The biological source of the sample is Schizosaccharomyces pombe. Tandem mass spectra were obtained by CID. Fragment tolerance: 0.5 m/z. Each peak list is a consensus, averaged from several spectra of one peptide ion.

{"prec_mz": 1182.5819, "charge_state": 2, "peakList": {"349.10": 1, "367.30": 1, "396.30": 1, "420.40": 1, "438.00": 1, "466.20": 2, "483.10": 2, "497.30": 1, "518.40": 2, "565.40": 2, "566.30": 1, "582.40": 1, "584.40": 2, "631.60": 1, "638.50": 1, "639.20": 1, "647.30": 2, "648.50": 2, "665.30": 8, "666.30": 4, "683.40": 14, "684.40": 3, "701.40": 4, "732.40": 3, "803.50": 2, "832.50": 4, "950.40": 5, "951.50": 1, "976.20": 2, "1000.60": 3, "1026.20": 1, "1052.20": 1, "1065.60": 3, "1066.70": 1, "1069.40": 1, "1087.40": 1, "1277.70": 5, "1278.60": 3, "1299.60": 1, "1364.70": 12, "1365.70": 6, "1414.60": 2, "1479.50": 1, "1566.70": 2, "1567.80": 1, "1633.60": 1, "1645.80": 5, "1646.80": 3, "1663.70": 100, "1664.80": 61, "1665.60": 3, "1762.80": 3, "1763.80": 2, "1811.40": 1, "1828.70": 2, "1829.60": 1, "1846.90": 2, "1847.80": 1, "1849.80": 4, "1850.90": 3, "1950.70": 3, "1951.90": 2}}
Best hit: GTGVVTSVPSDSPDDFATLTELR
ID confidence: 99%
Modified residues: none
Monoisotopic mass: 2363.1492 Da
Protein: Putative leucine--tRNA ligase, cytoplasmic (lrs1, Q10490)
Stretches of unproven order: G1-T6, P9-D11, P13-D14, T18-L19, T20-R23
Fragment annotation: 518.40 y4 | 732.40 y6 | 803.50 y7 | 950.40 y8 | 1065.60 y9 | 1277.70 y11 | 1364.70 y12 | 1663.70 y15 | 832.50 y15 2+ | 1762.80 y16 | 1849.80 y17 | 701.40 b8 | 1000.60 b11 | 1299.60 b14 | 1414.60 b15 | 1846.90 b19 | 1645.80 y15-H2O | 584.40 b7-H2O | 683.40 b8-H2O | 684.40 b8-H2O iso1 | 951.50 y8 iso1 | 1066.70 y9 iso1 | 1278.60 y11 iso1 | 1365.70 y12 iso1 | 1664.80 y15 iso1 | 1763.80 y16 iso1 | 1847.80 b19 iso1 | 1850.90 y17 iso1